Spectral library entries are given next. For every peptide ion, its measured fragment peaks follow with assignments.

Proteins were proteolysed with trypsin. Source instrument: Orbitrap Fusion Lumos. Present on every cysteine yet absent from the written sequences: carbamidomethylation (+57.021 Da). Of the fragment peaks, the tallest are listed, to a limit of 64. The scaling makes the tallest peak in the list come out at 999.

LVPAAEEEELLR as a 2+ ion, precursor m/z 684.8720
1156.582;999 (y10)
988.492;715 (y8)
1059.529;519 (y9)
169.097;266 (internal PA)
917.455;258 (y7)
788.413;228 (y6)
141.102;228 (internal PA-CO)
185.164;185 (a2)
659.370;128 (y5)
240.134;127 (internal PAA)
369.176;64 (internal PAAE)
175.119;63 (y1)
530.330;59 (y4)
213.159;51 (b2)
401.286;48 (y3)
136.075;45
945.432;33
1138.574;30 (y10-H2O)
899.443;30 (y7-H2O)
147.113;29
756.301;26
288.202;24 (y2)
770.400;24 (y6-H2O)
498.219;22 (internal PAAEE)
341.181;21
970.479;20 (y8-H2O)
1108.496;19
272.172;18
130.086;18
869.383;17
129.102;17
201.086;16 (internal AE)
1041.522;14 (y9-H2O)
952.469;14
1069.513;12
523.184;12
782.372;11
259.093;11 (internal EE)
900.431;11 (y7-NH3)
1080.501;10
P(correct): 0.99